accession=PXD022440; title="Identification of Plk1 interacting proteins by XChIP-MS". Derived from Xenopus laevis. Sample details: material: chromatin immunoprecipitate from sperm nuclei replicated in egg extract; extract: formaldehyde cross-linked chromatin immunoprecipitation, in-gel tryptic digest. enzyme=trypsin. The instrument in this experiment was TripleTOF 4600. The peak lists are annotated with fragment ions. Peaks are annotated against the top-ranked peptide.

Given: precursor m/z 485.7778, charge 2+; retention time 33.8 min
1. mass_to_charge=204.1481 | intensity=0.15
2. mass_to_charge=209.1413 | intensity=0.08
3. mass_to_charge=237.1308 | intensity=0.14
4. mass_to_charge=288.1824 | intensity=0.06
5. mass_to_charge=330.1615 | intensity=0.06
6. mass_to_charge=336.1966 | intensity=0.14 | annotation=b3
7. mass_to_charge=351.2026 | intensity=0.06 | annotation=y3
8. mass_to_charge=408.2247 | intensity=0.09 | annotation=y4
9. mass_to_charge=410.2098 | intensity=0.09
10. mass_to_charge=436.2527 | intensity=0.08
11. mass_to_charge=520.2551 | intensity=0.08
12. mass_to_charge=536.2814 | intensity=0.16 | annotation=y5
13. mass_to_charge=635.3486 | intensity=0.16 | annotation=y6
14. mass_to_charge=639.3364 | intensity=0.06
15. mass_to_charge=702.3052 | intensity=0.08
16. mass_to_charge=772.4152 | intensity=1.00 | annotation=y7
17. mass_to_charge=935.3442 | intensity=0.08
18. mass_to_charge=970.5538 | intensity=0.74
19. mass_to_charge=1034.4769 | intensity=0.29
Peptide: VVHVQGFGK
Probability correct: 99%
Close rivals: none
Modified residues: none; Elemental formula: C45H71N13O11; Mass error: +1.5 ppm; Intensity explained: 45%; Bond coverage: 5 of 8; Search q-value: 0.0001